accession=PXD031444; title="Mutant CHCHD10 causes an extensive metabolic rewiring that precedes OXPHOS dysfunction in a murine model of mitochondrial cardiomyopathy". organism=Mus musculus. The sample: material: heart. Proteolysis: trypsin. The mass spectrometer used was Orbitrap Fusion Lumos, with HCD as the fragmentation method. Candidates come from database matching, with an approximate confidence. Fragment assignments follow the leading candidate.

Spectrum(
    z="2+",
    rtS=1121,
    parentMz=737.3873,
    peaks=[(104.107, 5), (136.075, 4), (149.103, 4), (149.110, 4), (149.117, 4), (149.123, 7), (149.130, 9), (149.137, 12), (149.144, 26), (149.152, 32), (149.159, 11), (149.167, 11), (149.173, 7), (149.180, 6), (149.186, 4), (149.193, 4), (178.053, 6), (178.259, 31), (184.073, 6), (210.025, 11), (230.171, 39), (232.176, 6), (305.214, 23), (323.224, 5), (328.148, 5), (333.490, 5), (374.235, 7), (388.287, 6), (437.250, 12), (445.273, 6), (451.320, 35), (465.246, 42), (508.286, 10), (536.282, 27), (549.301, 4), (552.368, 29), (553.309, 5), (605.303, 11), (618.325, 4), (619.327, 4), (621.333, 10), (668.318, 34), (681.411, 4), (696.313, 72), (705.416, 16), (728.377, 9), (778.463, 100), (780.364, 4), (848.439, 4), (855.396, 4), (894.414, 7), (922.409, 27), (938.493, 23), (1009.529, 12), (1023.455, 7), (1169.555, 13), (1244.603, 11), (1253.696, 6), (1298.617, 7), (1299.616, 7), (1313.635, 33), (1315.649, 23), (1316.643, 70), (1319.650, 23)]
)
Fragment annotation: {"y1 +K[TMTpro]": 451.320, "y2 +T": 552.368, "y3 +E": 681.411, "y4 +P": 778.463, "y5 +C[Carbamidomethyl]": 938.493, "y6 +A": 1009.529, "b1 +[TMTpro]-C[Carbamidomethyl]": 465.246, "b2 +A": 536.282, "b3 +C[Carbamidomethyl]": 696.313, "b5 +PE": 922.409, "b6 +T": 1023.455, "a1": 437.250, "a2": 508.286, "a3": 668.318, "a5": 894.414, "parent-18^2+": 728.377, "int. PET": 328.148, "cleaved tag": 305.214}
Candidate: [TMTpro]-C[Carbamidomethyl]AC[Carbamidomethyl]PETK[TMTpro]
P(correct): 99%
Runners-up: none in contention
Mods: a TMTpro tag on the N-terminus, carbamidomethylation on C1, carbamidomethylation on C3 and a TMTpro tag on K7
Matched intensity: 47%
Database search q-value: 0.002
Protein match: Cytochrome c oxidase copper chaperone (Cox17, P56394)
Species: Mus musculus
Specificity: one end was not made by the enzyme